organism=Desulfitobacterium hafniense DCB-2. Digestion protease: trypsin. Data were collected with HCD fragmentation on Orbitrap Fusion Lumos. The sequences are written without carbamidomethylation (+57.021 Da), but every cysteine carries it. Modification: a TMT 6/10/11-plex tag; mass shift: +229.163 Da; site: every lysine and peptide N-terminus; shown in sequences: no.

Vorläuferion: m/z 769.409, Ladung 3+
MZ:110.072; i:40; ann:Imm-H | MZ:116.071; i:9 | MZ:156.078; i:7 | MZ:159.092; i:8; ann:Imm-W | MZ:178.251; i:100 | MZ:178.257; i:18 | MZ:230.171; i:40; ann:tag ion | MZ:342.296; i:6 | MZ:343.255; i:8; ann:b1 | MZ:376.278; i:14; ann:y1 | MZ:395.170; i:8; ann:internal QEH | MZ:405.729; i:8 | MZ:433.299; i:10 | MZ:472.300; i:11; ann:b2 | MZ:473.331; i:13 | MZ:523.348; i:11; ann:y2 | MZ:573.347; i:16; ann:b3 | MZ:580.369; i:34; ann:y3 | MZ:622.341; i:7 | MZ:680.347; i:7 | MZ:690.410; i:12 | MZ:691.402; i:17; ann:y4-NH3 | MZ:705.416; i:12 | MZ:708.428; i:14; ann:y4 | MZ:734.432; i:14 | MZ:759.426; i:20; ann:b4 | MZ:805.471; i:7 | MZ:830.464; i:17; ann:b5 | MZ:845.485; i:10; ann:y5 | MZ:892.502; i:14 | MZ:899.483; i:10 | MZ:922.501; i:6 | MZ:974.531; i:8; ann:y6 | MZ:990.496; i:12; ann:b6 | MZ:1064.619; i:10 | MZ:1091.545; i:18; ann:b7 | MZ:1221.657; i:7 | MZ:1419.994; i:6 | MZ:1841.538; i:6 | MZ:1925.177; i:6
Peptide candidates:
  LETWACTIQEHQGFK (0.99)
Modifications: only the fixed ones | Chemical formula: C98[13C]8H162N24[15N]2O29S | Matched intensity: 51%